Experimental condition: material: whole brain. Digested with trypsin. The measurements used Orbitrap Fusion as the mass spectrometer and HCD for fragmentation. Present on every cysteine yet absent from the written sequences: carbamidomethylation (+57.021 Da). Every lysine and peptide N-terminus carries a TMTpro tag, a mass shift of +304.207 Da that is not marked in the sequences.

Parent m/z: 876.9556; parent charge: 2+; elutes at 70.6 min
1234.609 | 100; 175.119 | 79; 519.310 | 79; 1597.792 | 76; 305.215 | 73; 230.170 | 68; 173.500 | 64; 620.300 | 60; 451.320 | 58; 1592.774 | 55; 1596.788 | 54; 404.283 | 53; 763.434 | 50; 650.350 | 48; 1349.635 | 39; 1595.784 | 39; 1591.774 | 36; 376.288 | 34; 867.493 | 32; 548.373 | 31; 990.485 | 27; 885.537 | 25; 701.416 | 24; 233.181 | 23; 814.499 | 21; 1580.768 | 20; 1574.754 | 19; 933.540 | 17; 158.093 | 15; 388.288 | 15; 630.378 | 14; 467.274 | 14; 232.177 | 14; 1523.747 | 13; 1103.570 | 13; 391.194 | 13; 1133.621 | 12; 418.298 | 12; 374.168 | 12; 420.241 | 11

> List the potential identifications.
VDMLLGAETQSER, probability 99%

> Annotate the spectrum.
175.119 [y1]; 391.194 [y3]; 620.300 [y5]; 990.485 [y9]; 1103.570 [y10]; 1234.609 [y11]; 1349.635 [y12]; 404.283 [b1]; 519.310 [b2]; 650.350 [b3]; 763.434 [b4]; 933.540 [b6]; 1133.621 [b8]; 158.093 [y1-NH3]; 374.168 [y3-NH3]; 376.288 [a1]; 305.215 [tag ion]

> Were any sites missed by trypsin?
Missed cleavages: none.

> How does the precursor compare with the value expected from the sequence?
From the calculated m/z, 876.9597, an error of -4.7 ppm follows.